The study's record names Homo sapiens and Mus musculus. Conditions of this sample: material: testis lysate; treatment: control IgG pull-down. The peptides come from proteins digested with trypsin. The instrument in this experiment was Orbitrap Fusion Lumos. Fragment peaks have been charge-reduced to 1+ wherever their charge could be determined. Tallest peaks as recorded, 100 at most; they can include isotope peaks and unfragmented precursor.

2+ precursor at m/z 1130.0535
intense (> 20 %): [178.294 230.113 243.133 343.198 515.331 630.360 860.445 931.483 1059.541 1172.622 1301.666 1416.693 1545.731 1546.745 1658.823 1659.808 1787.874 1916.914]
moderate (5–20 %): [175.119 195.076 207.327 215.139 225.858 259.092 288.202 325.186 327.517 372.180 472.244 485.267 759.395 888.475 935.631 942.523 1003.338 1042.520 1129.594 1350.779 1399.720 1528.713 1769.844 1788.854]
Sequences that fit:
1. TQLEELEDELQATEDAK[Formyl]LR	0.90
Mods: formylation on K17; Elemental formula: C94H155N25O39; Monoisotopic mass: 2258.0914 Da; Error: +0.5 ppm; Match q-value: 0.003; Order not fixed by the main ion series: T1-Q2, A16-K17
Peak identities:
y1 175.12
int(LE-28) 215.14
b2 230.11
int(LE) 243.13
int(EE) 259.09
y2 288.20
b3-18 325.19
b3 343.20
b4 472.24
y4 515.33
y5 630.36
y6 759.40
y7 860.45
y8 931.48
y9-17 1042.52
y9 1059.54
y10 1172.62
y11 1301.67
y12 1416.69
y13-17 1528.71
y13 1545.73
y13 M+1 1546.75
y14 1658.82
y15-18 1769.84
y15 1787.87
y16 1916.91